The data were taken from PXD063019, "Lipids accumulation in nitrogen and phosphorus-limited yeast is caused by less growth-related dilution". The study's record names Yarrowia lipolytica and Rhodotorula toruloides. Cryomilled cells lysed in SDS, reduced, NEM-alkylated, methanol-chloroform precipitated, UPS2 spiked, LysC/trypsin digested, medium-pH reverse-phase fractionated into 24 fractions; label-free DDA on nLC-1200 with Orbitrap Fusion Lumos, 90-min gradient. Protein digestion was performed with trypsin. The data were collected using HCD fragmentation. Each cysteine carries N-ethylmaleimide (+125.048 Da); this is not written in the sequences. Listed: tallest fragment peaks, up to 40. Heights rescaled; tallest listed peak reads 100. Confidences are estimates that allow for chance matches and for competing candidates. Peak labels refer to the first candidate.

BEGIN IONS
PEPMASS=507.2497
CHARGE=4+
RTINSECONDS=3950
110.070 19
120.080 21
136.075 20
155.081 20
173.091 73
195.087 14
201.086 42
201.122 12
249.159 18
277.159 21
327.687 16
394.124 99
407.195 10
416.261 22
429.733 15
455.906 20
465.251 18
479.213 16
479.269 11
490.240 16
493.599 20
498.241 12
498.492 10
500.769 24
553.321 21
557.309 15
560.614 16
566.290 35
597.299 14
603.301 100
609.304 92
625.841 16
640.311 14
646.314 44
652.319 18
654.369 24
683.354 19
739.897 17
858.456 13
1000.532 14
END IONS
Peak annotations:
ion	m/z
imm(H)	110.070
imm(F)	120.080
a2+	173.091
b2+	201.086
y5++	327.687
y3+	416.261
y7++	429.733
y12+++	455.906
y8++	465.251
y13+++	493.599
y9++	500.769
y4+	553.321
y10++	557.309
y14+++	566.290
y15+++	609.304
y11++	625.841
y16+++	652.319
y5+	654.369
y12++	683.354
y13++	739.897
y7+	858.456
y9+	1000.532
Leading candidate: AEEW[+31.9898]IDHLAAGFTHLQR - strong
Molecular formula: C90H132N26O28
Theoretical neutral mass: 2024.9704 Da
Mass error: -0.4 ppm
Neutral mass: 2024.970 Da
Residues whose order the peaks leave open: G11-F12, L15-R17